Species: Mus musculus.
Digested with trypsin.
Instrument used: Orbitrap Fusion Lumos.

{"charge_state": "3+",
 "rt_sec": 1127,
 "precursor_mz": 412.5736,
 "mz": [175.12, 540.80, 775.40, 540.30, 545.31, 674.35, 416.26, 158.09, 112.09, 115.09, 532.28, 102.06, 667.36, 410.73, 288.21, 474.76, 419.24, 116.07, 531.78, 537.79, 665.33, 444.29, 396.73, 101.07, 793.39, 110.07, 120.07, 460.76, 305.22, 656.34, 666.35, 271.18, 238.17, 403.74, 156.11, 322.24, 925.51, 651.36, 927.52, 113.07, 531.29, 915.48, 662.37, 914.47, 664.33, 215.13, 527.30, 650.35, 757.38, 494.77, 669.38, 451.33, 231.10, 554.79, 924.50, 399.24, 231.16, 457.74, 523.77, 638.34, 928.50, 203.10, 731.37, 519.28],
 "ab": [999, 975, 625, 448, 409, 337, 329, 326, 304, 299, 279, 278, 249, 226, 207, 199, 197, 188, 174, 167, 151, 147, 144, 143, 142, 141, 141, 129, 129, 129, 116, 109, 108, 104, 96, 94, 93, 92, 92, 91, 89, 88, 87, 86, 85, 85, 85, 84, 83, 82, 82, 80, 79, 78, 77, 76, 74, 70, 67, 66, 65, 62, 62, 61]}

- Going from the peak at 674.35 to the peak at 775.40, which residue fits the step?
  Peak-to-peak difference 101.05; matches threonine (T), residue mass 101.05.

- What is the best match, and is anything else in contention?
  (+304.21)-RTEEQLR
Probability: 99%

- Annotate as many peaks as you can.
  101.07 immonium Q
102.06 immonium E
112.09 immonium R-17
158.09 y1-17
175.12 y1
231.16 b1^2+
271.18 y2-17
288.21 y2
305.22 cleaved tag
399.24 y3-17
410.73 b4^2+
416.26 y3
474.76 b5^2+
527.30 y4-18
531.29 b6^2+
545.31 y4
656.34 y5-18
674.35 y5
757.38 y6-18
775.40 y6

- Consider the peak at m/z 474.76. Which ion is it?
  m/z 474.76 is b5^2+: the first 5 residues (RTEEQ), charge 2+.